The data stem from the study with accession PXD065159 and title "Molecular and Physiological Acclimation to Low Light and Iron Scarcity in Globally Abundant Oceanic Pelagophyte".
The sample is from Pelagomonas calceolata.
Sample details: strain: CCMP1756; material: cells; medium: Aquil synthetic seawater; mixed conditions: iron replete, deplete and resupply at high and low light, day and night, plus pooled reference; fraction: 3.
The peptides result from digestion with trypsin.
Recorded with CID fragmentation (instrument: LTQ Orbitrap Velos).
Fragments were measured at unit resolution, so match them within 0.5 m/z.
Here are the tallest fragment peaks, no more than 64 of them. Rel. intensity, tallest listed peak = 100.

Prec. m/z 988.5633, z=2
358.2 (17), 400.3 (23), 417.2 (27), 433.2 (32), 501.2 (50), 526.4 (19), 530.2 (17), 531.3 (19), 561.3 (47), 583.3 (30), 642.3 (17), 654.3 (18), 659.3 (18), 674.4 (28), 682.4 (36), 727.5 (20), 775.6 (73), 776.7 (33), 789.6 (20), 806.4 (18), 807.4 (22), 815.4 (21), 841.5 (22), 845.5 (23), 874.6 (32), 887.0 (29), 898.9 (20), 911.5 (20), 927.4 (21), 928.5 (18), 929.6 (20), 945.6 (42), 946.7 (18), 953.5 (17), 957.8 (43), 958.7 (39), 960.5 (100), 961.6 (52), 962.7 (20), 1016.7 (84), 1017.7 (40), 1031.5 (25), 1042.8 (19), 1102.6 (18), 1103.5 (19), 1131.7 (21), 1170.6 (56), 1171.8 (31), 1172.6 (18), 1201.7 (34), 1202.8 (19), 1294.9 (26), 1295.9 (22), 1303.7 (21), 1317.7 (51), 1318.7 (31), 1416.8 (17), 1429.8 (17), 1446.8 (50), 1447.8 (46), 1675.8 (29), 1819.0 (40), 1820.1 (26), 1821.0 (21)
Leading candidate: [TMT6plex]-AGPAGVYDAAVTLGAGK[TMT6plex]
Confidence in the match: high
Modified residues: a TMT 6/10/11-plex tag on the N-terminus and a TMT 6/10/11-plex tag on K17 | Formula: C83[13C]8H148N20[15N]2O26 | Precursor mass error: -1.2 ppm | Intensity explained: 45% | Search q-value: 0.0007 | Protein match: Formate/nitrite transporter (PECAL_4P16880, A0A8J2WZZ1)
Ion assignments:
358.2 17 b2
400.3 23 n/a
417.2 27 n/a
433.2 32 y2
501.2 50 n/a
526.4 19 b4
530.2 17 n/a
531.3 19 n/a
561.3 47 y4
583.3 30 b5
642.3 17 n/a
654.3 18 a6
659.3 18 n/a
674.4 28 y5
682.4 36 b6
727.5 20 n/a
775.6 73 y6
776.7 33 y6 isotope
789.6 20 n/a
806.4 18 n/a
807.4 22 n/a
815.4 21 n/a
841.5 22 n/a
845.5 23 b7
874.6 32 y7
887.0 29 n/a
898.9 20 n/a
911.5 20 n/a
927.4 21 n/a
928.5 18 n/a
929.6 20 n/a
945.6 42 y8
946.7 18 y8 isotope
953.5 17 n/a
957.8 43 n/a
958.7 39 n/a
960.5 100 b8
961.6 52 b8 isotope
962.7 20 n/a
1016.7 84 y9
1017.7 40 y9 isotope
1031.5 25 b9
1042.8 19 n/a
1102.6 18 b10
1103.5 19 n/a
1131.7 21 y10
1170.6 56 n/a
1171.8 31 n/a
1172.6 18 n/a
1201.7 34 b11
1202.8 19 b11 isotope
1294.9 26 n/a
1295.9 22 n/a
1303.7 21 n/a
1317.7 51 n/a
1318.7 31 n/a
1416.8 17 n/a
1429.8 17 n/a
1446.8 50 n/a
1447.8 46 n/a
1675.8 29 y16
1819.0 40 n/a
1820.1 26 n/a
1821.0 21 n/a